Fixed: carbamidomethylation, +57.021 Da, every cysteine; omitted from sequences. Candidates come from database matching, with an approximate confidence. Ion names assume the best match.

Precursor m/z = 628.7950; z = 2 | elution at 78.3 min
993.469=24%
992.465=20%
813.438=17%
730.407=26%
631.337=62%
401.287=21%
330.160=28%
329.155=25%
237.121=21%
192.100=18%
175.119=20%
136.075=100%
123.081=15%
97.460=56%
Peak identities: 136.075 imm(Y) | 631.337 y5 | 730.407 y6 | 993.469 y8 isotope | 401.287 y3 | 237.121 a2 | 992.465 y8 | 175.119 y1
Rank 1: YTDM[Oxidation]VDDLIR, high
Mods: oxidation on M4
Chemical formula: C53H85N13O20S
Calculated monoisotopic mass: 1255.5755 Da
Bond coverage: 5 of 9
Protein: BRO1 domain-containing protein (CHLRE_01g004350v5, A0A2K3E4X9)
Residues: 375-384
Organism: Chlamydomonas reinhardtii

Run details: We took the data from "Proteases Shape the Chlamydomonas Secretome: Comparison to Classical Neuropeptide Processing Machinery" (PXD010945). The sample material stems from Chlamydomonas reinhardtii. Sample details: material: soluble secretome of mating gametes; extract: SDS-PAGE gel slice, tryptic digest. Digestion enzyme: trypsin. MS used: Orbitrap Fusion.